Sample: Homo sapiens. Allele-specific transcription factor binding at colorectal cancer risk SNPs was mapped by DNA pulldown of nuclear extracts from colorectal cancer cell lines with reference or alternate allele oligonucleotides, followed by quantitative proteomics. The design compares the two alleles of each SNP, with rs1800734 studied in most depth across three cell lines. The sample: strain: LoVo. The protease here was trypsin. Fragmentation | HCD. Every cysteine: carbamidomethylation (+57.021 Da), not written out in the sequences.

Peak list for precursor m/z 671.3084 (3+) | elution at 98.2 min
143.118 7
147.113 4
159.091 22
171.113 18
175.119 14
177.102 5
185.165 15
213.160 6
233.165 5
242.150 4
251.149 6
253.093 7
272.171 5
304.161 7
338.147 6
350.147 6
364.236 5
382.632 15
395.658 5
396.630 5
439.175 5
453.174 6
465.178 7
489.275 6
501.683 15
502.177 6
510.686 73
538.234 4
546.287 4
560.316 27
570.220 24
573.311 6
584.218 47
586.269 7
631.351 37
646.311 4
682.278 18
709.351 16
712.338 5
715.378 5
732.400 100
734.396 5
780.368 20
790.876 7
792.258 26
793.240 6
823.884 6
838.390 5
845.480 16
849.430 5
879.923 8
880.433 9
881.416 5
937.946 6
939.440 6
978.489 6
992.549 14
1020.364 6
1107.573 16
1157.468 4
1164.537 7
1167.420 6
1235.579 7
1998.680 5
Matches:
  DDDHN[Deamidated]GHIDFITAASNLR (0.99)
Modified residues: deamidation on N5
Error: +0.1 ppm
Matched intensity: 58%
Cleavages seen: 9 of 17
Taxon: Homo sapiens
Order not fixed by the main ion series: D1-H7, S15-L17
Peak labels:
  732.400 y7+
  510.686 b9++
  584.218 b10++
  631.351 y6+
  560.316 y5+
  792.258 b7+
  682.278 b12-H2O++
  845.480 y8+
  1107.573 y10+
  501.683 b9-H2O++
  175.119 y1+
  992.549 y9+
  253.093 internal DH
  251.149 internal HI
  1167.420 b10+
  502.177 b9-NH3++
  453.174 b8++
  1020.364 b9+
  489.275 y4+
  396.630 b7++
  715.378 y7-NH3+